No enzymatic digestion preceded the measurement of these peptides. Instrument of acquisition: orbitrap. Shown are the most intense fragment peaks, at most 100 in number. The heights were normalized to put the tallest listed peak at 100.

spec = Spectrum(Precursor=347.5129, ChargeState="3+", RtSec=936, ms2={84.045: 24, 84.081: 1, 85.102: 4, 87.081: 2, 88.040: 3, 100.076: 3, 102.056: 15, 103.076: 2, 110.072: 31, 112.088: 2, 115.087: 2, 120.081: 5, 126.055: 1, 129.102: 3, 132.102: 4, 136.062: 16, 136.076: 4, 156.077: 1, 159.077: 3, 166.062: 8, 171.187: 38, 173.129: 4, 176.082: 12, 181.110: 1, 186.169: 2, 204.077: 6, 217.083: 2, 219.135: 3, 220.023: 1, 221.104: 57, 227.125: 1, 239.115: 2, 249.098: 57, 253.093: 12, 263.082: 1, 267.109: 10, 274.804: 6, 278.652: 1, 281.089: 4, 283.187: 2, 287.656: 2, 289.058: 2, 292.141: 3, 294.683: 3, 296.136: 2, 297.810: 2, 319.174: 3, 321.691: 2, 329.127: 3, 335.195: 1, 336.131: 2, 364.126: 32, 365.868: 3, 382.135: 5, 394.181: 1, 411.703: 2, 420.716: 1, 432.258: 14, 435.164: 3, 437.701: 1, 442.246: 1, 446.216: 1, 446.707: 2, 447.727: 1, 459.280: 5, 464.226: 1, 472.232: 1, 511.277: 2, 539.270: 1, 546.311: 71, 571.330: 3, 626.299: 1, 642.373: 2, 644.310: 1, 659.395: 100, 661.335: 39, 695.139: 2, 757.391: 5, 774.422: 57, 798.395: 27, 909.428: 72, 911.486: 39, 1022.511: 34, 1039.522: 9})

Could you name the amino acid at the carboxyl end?
Leucine or isoleucine (L/I).

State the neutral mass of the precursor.
The expression (m/z − 1.00728) × 3 evaluates to 1039.517 Da.

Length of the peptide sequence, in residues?
A total of 9 residues.

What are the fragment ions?
| m/z | ion |
|---|---|
| 132.102 | y1 +I |
| 219.135 | y2 +S |
| 432.258 | y4 +GR |
| 294.683 | y5++ +R |
| 659.395 | y6 +A |
| 774.422 | y7 +D |
| 911.486 | y8 +H |
| 267.109 | b2 +EH |
| 382.135 | b3 +D |
| 411.703 | b7++ |
| 909.428 | b8 +S |
| 571.330 | y5-NH3 |
| 642.373 | y6-NH3 |
| 321.691 | y6-NH3++ |
| 757.391 | y7-NH3 |
| 447.727 | y8-NH3++ |
| 249.098 | b2-H2O |
| 364.126 | b3-H2O |
| 435.164 | b4-H2O |
| 296.136 | b5-H2O++ |
| 446.216 | b8-H2O++ |
| 446.707 | b8-NH3++ |
| 102.056 | a1 |
| 239.115 | a2 |
| 253.093 | HD internal |
| 84.045 | immonium E-H2O |
| 88.040 | immonium D |
| 110.072 | immonium H |
| 112.088 | immonium R-NH3 |

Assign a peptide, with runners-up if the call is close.
EHDARGRSI (0.99)

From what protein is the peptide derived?
Tyrosine-protein phosphatase non-receptor type 23 (PTPN23, Q9H3S7), residues 1203 to 1211.